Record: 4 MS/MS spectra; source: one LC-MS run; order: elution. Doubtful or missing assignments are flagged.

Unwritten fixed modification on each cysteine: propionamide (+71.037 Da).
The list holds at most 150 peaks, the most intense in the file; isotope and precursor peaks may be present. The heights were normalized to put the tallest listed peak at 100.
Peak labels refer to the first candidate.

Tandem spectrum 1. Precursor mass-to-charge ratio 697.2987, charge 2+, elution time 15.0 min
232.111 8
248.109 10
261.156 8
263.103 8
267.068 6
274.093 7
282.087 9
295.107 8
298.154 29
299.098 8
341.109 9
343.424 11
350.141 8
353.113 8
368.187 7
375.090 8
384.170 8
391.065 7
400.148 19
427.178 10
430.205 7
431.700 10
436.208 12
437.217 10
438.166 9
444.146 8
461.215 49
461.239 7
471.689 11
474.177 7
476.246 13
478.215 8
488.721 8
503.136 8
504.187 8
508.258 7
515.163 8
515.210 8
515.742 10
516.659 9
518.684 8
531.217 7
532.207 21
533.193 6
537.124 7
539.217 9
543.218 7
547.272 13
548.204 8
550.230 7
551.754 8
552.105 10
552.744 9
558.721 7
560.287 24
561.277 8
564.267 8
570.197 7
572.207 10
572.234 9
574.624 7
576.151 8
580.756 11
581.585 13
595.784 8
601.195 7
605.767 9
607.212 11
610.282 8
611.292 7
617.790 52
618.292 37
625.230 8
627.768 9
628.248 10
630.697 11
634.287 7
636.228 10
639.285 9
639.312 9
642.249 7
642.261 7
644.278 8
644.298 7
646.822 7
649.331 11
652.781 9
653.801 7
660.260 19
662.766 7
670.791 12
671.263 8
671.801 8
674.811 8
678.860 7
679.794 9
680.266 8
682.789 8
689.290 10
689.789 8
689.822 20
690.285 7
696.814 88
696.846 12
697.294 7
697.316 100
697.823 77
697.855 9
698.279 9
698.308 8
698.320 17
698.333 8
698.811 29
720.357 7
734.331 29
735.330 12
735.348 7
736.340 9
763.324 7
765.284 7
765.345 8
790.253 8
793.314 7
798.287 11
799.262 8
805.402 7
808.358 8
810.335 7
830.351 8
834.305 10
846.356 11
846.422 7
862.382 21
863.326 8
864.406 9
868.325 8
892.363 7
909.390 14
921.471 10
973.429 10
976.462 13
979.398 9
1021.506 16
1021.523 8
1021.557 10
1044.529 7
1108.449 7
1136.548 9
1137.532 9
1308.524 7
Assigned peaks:
298.15 → y3
400.15 → b4-H2O
431.70 → y7²⁺
461.22 → y4
488.72 → y8²⁺
504.19 → SNQC internal
532.21 → b5
560.29 → y5
642.25 → b6-H2O
660.26 → b6
697.29 → parent²⁺
734.33 → y6
735.33 → y6+i
736.34 → y6+2i
834.31 → b7
862.38 → y7
Suggested sequence: ESNSNQCVYAAH (0.99)

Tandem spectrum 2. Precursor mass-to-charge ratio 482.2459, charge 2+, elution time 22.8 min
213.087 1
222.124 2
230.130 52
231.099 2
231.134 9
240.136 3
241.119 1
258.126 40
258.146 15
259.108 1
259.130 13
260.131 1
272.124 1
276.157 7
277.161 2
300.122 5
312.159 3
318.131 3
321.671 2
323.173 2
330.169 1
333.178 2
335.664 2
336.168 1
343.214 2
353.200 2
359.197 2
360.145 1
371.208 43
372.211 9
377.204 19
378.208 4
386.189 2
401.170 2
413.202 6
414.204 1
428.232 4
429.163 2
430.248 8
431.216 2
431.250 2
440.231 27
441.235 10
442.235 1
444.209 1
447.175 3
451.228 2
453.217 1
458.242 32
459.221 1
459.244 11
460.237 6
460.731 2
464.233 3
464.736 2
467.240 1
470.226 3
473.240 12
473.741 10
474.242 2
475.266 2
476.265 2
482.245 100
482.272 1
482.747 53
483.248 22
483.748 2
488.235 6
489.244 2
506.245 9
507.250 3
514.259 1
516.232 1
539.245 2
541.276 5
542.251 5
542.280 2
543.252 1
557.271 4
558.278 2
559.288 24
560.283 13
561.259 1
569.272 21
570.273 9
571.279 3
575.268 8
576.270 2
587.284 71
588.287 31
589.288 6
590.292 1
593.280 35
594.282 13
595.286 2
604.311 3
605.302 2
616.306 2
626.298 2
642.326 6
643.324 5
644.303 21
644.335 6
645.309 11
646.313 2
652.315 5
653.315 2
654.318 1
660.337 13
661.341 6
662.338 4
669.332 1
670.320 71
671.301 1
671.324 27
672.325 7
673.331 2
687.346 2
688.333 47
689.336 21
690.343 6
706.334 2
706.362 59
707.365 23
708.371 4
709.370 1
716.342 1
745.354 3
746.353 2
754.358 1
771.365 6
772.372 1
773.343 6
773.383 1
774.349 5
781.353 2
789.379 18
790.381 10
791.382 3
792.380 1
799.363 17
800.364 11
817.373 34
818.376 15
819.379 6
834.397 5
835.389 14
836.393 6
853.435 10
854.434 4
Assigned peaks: nothing assigned
Suggested sequence: unassigned

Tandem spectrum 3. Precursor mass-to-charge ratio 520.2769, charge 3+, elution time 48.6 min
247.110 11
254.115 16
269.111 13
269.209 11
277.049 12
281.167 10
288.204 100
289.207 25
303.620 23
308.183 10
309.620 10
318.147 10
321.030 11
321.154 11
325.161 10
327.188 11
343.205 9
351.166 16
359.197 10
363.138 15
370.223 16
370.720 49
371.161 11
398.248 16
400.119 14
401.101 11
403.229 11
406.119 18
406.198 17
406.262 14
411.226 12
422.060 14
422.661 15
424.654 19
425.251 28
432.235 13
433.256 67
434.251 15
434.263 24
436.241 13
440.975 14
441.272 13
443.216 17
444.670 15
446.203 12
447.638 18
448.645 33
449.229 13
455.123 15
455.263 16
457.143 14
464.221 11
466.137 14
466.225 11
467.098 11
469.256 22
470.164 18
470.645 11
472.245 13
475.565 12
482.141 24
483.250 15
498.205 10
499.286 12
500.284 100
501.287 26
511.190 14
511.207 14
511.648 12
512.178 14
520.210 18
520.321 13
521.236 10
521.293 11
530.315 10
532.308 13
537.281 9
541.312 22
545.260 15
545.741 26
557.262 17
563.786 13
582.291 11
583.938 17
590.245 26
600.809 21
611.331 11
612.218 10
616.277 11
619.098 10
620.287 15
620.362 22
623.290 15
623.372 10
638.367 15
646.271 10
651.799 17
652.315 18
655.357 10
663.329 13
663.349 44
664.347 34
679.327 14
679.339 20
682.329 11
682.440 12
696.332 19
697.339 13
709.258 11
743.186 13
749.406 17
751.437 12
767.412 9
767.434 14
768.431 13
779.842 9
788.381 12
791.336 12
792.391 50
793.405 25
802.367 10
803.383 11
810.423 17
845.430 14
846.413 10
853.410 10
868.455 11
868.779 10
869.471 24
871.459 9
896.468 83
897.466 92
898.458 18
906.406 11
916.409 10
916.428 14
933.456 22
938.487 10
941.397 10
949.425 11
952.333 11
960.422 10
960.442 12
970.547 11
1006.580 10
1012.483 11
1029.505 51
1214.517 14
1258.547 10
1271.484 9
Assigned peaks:
288.20 → y2
289.21 → y2+i
403.23 → y3
433.26 → b3
434.26 → b3+i
500.28 → y4
501.29 → y4+i
530.32 → b4
563.79 → y10²⁺
663.35 → y5
664.35 → y5+i
749.41 → b7-H2O
792.39 → y6
896.47 → b8
897.47 → b8+i
1012.48 → y9-NH3
1029.51 → y9
Suggested sequence: RLYPPS[Dehydrated]AEYPDLR (0.80); other (0.20)

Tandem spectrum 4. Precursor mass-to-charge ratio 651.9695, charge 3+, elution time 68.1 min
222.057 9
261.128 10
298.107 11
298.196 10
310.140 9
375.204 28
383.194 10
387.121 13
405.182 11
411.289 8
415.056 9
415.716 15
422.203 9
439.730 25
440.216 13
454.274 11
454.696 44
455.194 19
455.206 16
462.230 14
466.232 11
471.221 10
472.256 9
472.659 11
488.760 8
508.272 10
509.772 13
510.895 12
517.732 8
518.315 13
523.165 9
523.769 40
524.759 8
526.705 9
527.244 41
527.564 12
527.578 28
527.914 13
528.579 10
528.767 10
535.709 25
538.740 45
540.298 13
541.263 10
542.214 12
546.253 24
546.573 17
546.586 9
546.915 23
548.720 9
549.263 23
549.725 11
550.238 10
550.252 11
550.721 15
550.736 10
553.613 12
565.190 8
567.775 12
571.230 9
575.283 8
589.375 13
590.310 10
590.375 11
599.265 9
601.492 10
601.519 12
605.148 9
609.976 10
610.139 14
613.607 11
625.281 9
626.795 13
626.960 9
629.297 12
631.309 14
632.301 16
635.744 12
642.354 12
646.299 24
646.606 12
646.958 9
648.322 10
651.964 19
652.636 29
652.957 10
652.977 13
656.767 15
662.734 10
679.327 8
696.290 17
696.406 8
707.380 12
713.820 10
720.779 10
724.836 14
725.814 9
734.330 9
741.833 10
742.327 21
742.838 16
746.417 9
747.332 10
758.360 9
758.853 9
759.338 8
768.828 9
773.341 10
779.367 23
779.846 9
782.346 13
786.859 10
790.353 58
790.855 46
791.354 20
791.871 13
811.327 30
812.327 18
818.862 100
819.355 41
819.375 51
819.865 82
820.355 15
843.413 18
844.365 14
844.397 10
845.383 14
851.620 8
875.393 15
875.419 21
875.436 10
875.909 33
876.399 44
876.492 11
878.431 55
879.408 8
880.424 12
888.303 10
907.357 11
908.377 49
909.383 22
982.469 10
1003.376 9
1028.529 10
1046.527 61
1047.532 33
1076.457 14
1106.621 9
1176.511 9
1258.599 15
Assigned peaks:
375.20 → b4
454.70 → y8²⁺
455.19 → y8²⁺+i
462.23 → y4
472.26 → b5
538.74 → y10²⁺
549.26 → y5
632.30 → y6-CH4SO
642.35 → b7
646.30 → parent-NH3³⁺
656.77 → y12²⁺
696.29 → y6
741.83 → y14²⁺
758.36 → y15-CH4SO²⁺
779.37 → b8
790.35 → y15²⁺
790.86 → y15²⁺+i
791.35 → y15²⁺+2i
811.33 → y7
812.33 → y7+i
818.86 → y16²⁺
875.42 → y17²⁺
878.43 → b9
908.38 → y8
909.38 → y8+i
1028.53 → b11-H2O
1046.53 → b11
1047.53 → b11+i
1076.46 → y10
1258.60 → b13
Suggested sequence: GFIGPGIDVPAPDM[Oxidation]STGER + a sodium ion in place of a proton (+21.982 Da) (site open) (0.90)

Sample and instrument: Sample organism: Homo sapiens. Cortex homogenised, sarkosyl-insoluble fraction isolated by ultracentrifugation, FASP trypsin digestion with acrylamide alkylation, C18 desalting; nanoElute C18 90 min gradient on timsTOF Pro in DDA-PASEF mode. Digested with trypsin. Mass spectrometer: timsTOF Pro.